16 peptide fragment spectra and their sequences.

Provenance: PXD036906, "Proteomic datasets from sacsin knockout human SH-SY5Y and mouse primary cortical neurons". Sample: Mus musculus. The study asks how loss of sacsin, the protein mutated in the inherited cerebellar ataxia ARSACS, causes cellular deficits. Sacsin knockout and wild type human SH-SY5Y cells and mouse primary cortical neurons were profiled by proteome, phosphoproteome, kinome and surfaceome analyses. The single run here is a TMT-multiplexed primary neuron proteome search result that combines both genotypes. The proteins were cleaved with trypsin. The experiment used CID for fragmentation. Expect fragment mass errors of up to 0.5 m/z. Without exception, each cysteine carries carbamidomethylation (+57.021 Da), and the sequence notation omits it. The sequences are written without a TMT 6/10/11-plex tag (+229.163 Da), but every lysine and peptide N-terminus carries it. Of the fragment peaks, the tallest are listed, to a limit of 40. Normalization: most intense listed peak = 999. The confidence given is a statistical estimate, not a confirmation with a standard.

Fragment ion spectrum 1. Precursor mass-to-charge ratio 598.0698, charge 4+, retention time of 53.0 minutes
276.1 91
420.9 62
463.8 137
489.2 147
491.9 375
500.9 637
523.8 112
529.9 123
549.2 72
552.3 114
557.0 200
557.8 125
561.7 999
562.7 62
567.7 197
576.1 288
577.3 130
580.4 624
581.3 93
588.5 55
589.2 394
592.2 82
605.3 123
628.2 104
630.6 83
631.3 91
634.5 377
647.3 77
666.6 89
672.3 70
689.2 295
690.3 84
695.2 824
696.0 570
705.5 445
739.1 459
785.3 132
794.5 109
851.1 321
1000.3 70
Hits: {"RHQSGGNFFEPTLLSNVTR": "99%"}
Chemical formula: C102[13C]4H166N31[15N]O31
Backbone bonds with an ion: 8 of 18
Source protein: Succinate-semialdehyde dehydrogenase, mitochondrial (Aldh5a1, Q8BWF0)
Fragment assignments: y2 (276.1), b9^3 (420.9), b10^3 (463.8), y4 (489.2), y9^2 (500.9), b12^3 (529.9), b13^3 (567.7), y5 (576.1), y5 iso1 (577.3), b14^3 (605.3), b9^2 (631.3), b15^3 (634.5), y6 (689.2), y6 iso1 (690.3), b10^2 (695.2), b17^3 (705.5), b18^3 (739.1), y7-NH3 or b12-H2O^2 (785.3), b12^2 (794.5), b13^2 (851.1), y9 (1000.3)

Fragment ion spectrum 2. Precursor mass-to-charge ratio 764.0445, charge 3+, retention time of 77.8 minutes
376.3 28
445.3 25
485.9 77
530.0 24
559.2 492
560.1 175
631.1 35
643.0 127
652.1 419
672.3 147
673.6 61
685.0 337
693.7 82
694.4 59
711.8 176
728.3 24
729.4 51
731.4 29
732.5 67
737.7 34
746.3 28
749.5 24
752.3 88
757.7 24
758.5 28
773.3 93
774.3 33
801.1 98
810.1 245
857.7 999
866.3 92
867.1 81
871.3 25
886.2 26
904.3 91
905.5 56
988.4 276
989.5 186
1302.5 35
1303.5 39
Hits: {"TNQNDSVPETAMTLPSEAR": "90%"}
Chemical formula: C91[13C]4H157N26[15N]O36S
Backbone bonds with an ion: 5 of 18
Source protein: Leucine-rich repeat-containing protein 40 (Lrrc40, Q9CRC8)
Fragment assignments: y5 (559.2), y5 iso1 (560.1), y12^2 (652.1), y6 (672.3), b11-H2O^2 (685.0), b11^2 (693.7), y7 (773.3), b13-H2O^2 (801.1), b13^2 (810.1), b14-H2O^2 (857.7), b14^2 (866.3), b6-H2O (871.3), y8 (904.3), y8 iso1 (905.5), b7 (988.4), b7 iso1 (989.5), y12 (1302.5)

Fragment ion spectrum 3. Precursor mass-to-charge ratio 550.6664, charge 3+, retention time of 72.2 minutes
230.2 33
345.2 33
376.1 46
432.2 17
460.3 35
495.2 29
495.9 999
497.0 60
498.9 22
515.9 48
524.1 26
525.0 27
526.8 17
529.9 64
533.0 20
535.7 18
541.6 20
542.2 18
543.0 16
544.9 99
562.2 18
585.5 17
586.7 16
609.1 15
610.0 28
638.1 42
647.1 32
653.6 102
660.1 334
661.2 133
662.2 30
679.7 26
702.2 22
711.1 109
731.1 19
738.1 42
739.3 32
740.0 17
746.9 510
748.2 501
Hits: {"DSLDAWKK": "99%"}
Chemical formula: C67[13C]12H127N14[15N]3O20
Backbone bonds with an ion: 5 of 7
Source protein: DnaJ heat shock protein family (Hsp40) member C13 (Dnajc13, D4AFX7)
Fragment assignments: b1 (345.2), y1 (376.1), y3^2 (460.3), y4^2 (495.9), y6^2 (610.0), y7^2 (653.6), b4 (660.1), b4 iso1 (661.2)

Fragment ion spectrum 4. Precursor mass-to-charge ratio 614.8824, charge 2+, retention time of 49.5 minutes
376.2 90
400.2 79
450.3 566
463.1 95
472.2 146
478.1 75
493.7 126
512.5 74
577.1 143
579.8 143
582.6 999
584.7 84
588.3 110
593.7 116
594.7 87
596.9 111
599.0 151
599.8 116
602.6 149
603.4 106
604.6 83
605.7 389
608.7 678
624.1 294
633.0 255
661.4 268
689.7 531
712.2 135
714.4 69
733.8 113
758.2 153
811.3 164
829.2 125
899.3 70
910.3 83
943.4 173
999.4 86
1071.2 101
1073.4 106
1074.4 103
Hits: {"GLAGAIVVSGR": "99%"}
Chemical formula: C51[13C]4H98N15[15N]O15
Backbone bonds with an ion: 6 of 10
Source protein: Pleckstrin homology-like domain family B member 1 (Phldb1, Q6PDH0)
Fragment assignments: b2 (400.2), b5 (599.0), parent-H2O^2 (605.7), b6 (712.2), y8 (758.2), b7 (811.3), y9 (829.2), b8 (910.3)

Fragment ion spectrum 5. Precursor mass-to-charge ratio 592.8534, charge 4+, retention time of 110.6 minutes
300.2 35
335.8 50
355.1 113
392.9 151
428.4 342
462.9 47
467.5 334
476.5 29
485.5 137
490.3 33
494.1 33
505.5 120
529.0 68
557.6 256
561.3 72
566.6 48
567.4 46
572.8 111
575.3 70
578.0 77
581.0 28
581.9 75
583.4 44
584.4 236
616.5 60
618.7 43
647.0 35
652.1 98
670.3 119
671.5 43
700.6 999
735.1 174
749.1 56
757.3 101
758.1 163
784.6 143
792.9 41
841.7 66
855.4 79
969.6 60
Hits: {"DIVINANPASPPLSLLVLHR": "90%"}
Chemical formula: C105[13C]4H183N28[15N]O29
Backbone bonds with an ion: 8 of 19
Source protein: Aminoacyl tRNA synthase complex-interacting multifunctional protein 2 (Aimp2, Q8R010)
Fragment assignments: b5^2 (392.9), b6^2 (428.4), y13^3 (467.5), b7^2 (485.5), y14^3 (505.5), b3 (557.6), y10^2 (572.8), y11^2 (616.5), y12^2 (652.1), b4 (670.3), b4 iso1 (671.5), y13^2 (700.6), y14^2 or b13-H2O^2 (757.3), y15^2 (792.9), b6 (855.4), b7 (969.6)

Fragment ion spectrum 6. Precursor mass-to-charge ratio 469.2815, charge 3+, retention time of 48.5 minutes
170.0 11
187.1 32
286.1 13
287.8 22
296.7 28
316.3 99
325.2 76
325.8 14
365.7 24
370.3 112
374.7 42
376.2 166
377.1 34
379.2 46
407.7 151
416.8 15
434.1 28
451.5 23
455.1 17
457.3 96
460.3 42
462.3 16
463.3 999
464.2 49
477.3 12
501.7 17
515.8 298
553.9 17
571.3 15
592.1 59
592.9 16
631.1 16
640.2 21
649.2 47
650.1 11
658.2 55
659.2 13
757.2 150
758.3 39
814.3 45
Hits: {"VELSVGESK": "99%"}
Chemical formula: C56[13C]8H110N12[15N]2O20
Backbone bonds with an ion: 4 of 8
Source protein: Neural cell adhesion molecule 2 (Ncam2, O35136)
Fragment assignments: y3^2 (296.7), y4-H2O^2 (316.3), y4^2 (325.2), y5-H2O^2 (365.7), b5-H2O^2 (370.3), y5^2 (374.7), y1 (376.2), y1 iso1 (377.1), b5^2 (379.2), b6^2 (407.7), b8^2 (515.8), y3 (592.1), b4-H2O (640.2), y4 (649.2), y4 iso1 (650.1), b4 (658.2), b4 iso1 (659.2), b5 (757.2), b5 iso1 (758.3), b6 (814.3)

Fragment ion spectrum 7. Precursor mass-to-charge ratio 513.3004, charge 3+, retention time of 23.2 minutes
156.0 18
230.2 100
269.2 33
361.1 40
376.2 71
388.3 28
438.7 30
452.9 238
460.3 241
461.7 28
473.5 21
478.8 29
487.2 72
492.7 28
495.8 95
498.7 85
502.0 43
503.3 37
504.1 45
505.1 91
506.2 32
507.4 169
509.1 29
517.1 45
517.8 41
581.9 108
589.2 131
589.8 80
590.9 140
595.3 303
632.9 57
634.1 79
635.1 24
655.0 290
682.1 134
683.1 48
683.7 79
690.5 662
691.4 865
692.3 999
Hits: {"MGKEEEK": "90%"}
Chemical formula: C58[13C]12H119N12[15N]3O20S
Backbone bonds with an ion: 4 of 6
Source protein: Ryanodine receptor 2 (Ryr2, E9Q401)
Fragment assignments: b1 (361.1), y1 (376.2), b4^2 (452.9), y2-H2O (487.2), y2 (505.1), y2 iso1 (506.2), parent-H2O^3 (507.4), b5^2 (517.1), b6^2 (581.9), y6^2 (589.2), y3 (634.1), y3 iso1 (635.1)

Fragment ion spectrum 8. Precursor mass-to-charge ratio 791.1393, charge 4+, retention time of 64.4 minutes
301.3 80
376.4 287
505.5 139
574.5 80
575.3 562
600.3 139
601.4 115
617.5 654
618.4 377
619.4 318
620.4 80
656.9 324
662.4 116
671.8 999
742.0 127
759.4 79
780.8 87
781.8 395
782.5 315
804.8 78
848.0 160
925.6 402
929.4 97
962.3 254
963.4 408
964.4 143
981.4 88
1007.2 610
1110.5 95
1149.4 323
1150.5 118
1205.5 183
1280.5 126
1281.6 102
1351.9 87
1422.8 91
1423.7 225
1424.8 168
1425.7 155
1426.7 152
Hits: {"AGIPQHHPPMAQNLQYPDDSDDEK": "90%"}
Chemical formula: C131[13C]8H211N35[15N]2O45S
Backbone bonds with an ion: 6 of 23
Source protein: Nectin-1 (Nectin1, Q9JKF6)
Fragment assignments: b1 (301.3), y1 (376.4), y2 (505.5), b15^3 (617.5), y9^2 (656.9), b16^3 (671.8), b13^2 (804.8), b15^2 (925.6), b16^2 (1007.2), y8 (1149.4), y8 iso1 (1150.5), b20-H2O^2 or b20-NH3^2 (1205.5), y10-NH3 (1423.7), y10-NH3 iso1 (1424.8)

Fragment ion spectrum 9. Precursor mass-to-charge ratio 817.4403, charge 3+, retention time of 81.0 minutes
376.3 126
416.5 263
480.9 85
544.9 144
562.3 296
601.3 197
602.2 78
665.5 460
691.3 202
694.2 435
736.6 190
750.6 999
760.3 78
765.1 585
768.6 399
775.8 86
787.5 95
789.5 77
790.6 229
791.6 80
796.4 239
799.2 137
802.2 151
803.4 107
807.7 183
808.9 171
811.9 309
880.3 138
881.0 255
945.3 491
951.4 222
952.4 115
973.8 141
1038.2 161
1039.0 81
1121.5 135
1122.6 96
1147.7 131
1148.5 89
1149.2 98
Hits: {"EKDEQIQGLMEEGEK": "99%"}
Chemical formula: C96[13C]12H179N22[15N]3O36S
Backbone bonds with an ion: 11 of 14
Source protein: TATA element modulatory factor (Tmf1, B9EKI3)
Fragment assignments: y1 (376.3), b3^2 (416.5), b4^2 (480.9), b5^2 (544.9), y3 (562.3), b6^2 (601.3), b7^2 (665.5), y4 (691.3), b8^2 (694.2), b9^2 (750.6), b11^2 (880.3), b12^2 (945.3), y6 (951.4), y6 iso1 (952.4), b13^2 (973.8), b14^2 (1038.2), y8 (1121.5), y8 iso1 (1122.6)

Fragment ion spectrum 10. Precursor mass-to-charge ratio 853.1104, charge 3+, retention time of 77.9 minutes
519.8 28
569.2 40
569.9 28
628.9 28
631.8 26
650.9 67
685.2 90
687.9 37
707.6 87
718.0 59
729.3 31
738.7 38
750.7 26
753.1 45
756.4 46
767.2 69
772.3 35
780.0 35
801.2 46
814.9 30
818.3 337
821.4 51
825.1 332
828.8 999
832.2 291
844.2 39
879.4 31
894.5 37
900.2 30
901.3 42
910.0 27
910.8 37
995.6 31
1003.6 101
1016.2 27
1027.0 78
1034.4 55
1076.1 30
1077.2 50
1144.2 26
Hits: {"KYCVQYLEDVGSFAYTR": "90%"}
Chemical formula: C111[13C]8H179N25[15N]2O33S
Backbone bonds with an ion: 1 of 16
Source protein: Geranylgeranyl pyrophosphate synthase (Ggps1, Q9WTN0)
Fragment assignments: b7^2 (707.6)

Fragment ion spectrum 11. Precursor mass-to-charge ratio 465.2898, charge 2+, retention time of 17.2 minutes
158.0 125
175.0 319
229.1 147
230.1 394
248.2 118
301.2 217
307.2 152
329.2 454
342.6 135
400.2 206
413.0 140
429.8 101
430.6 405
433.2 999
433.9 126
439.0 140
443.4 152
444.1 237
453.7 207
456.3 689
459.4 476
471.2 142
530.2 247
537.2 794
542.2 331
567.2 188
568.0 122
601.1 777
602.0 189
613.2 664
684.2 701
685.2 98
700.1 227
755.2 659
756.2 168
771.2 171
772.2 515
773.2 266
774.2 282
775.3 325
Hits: {"VAAAAAAR": "99%"}
Chemical formula: C37[13C]4H73N12[15N]O11
Backbone bonds with an ion: 7 of 7
Fragment assignments: y1-NH3 (158.0), y1 (175.0), y5^2 (230.1), a1 or y7^2 (301.2), b1 (329.2), b2 (400.2), a3 (443.4), parent-H2O^2 (456.3), y5 (459.4), b3 (471.2), y6 (530.2), b4 (542.2), y7 (601.1), y7 iso1 (602.0), b5 (613.2), b6 (684.2), b6 iso1 (685.2), b7 (755.2), b7 iso1 (756.2)

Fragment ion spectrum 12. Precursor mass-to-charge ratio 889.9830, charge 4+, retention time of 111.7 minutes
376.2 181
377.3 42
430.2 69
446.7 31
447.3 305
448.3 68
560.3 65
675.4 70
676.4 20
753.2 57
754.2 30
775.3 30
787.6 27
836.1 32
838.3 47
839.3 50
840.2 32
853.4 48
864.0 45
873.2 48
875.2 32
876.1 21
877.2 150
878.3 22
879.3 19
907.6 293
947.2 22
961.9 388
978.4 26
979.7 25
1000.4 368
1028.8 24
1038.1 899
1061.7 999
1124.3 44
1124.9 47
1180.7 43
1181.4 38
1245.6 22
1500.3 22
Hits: {"TVPPEPGAPVDFQLLTQQVIQCAYDIAK": "90%"}
Chemical formula: C156[13C]8H260N36[15N]2O47S
Backbone bonds with an ion: 10 of 27
Source protein: ARF GTPase-activating protein GIT1 (Git1, Q68FF6)
Fragment assignments: y1 (376.2), y1 iso1 (377.3), y2 (447.3), y2 iso1 (448.3), y3 (560.3), y4 (675.4), y4 iso1 (676.4), b5 (753.2), b5 iso1 (754.2), y5 (838.3), b14^2 (839.3), b7 (907.6), b8 (978.4), b19^2 (1124.3)

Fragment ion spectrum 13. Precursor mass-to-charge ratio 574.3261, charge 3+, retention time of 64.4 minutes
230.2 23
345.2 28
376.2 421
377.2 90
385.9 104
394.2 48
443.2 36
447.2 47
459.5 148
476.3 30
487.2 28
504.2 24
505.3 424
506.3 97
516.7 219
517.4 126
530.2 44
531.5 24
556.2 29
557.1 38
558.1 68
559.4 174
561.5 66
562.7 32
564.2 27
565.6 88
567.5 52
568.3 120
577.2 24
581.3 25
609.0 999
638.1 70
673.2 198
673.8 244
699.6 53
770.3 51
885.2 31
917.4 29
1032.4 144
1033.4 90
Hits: {"NNQLAFDIAEK": "99%"}
Chemical formula: C71[13C]8H127N17[15N]2O23
Backbone bonds with an ion: 5 of 10
Source protein: [F-actin]-monooxygenase MICAL3 (Mical3, Q8CJ19)
Fragment assignments: y4^2 (345.2), y1 (376.2), y1 iso1 (377.2), b5^2 (385.9), b6^2 (459.5), y6^2 (476.3), y2-H2O (487.2), y2 (505.3), y2 iso1 (506.3), b7^2 (516.7), y8-H2O^2 or y3-NH3 (559.4), b9^2 (609.0), b10^2 (673.8), b5 (770.3), b6 (917.4), b7 (1032.4), b7 iso1 (1033.4)

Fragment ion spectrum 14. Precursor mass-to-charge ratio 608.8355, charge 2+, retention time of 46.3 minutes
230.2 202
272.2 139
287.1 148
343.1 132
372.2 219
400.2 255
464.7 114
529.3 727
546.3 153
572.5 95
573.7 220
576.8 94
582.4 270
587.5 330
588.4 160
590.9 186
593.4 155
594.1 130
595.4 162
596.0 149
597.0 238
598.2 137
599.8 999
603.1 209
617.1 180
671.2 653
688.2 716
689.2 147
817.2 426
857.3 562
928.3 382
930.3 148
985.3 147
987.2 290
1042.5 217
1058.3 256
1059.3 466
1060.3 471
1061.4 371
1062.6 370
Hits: {"GIEAAWAGGR": "99%"}
Chemical formula: C51[13C]4H86N15[15N]O15
Backbone bonds with an ion: 9 of 9
Fragment assignments: b1 (287.1), y4-NH3 (343.1), a2 (372.2), b2 (400.2), b3 (529.3), y5 (546.3), b4-H2O (582.4), parent-H2O^2 (599.8), y6 (617.1), b5 (671.2), y7 (688.2), y7 iso1 (689.2), y8 (817.2), b6 (857.3), b7 (928.3), y9 (930.3), b8 (985.3), b9 (1042.5)

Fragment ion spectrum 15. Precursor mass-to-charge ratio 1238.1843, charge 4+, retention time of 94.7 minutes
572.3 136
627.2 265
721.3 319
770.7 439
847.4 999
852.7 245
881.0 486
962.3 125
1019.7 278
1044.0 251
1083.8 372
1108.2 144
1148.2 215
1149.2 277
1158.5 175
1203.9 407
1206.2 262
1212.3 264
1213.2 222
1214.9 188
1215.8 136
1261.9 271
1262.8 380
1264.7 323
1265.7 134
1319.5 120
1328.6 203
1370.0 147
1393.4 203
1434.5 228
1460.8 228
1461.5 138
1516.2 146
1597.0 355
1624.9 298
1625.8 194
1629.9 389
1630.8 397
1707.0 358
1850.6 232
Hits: {"KYYPTAEEVYGPEVETIVQEEDTQPLTEPIIKPVK": "90%"}
Chemical formula: C216[13C]16H366N44[15N]4O69
Backbone bonds with an ion: 10 of 34
Source protein: 116 kDa U5 small nuclear ribonucleoprotein component (Eftud2, O08810)
Fragment assignments: y3 (572.3), y7^2 (627.2), b8^2 (721.3), b9^2 (770.7), y11^2 (847.4), y16^2 (1148.2), b16^2 (1158.5), y17^2 (1212.3), b17^2 (1214.9), y18^2 (1261.9), b19-H2O^2 (1319.5), b19^2 (1328.6), y25^2 (1624.9)

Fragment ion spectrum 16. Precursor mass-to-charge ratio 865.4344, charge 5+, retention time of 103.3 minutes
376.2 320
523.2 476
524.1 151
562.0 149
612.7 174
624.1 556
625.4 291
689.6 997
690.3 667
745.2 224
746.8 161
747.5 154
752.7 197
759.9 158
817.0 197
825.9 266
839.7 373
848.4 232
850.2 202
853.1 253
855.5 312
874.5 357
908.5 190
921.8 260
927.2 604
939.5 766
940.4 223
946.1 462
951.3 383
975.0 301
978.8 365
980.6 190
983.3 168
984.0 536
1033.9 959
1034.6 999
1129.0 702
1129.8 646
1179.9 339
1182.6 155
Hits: {"EALKDEYDDLSDLTPAQQETLSDWDSQFTFK": "90%"}
Chemical formula: C184[13C]12H295N40[15N]3O66
Backbone bonds with an ion: 8 of 30
Source protein: Membrane-associated progesterone receptor component 1 (Pgrmc1, O55022)
Fragment assignments: y1 (376.2), y2 (523.2), y2 iso1 (524.1), y3 (624.1), y10^2 (745.2), b10^2 (825.9), b12^2 (927.2), b13^2 (983.3), b14^2 (1033.9), y17^2 (1129.0), y18^2 (1179.9)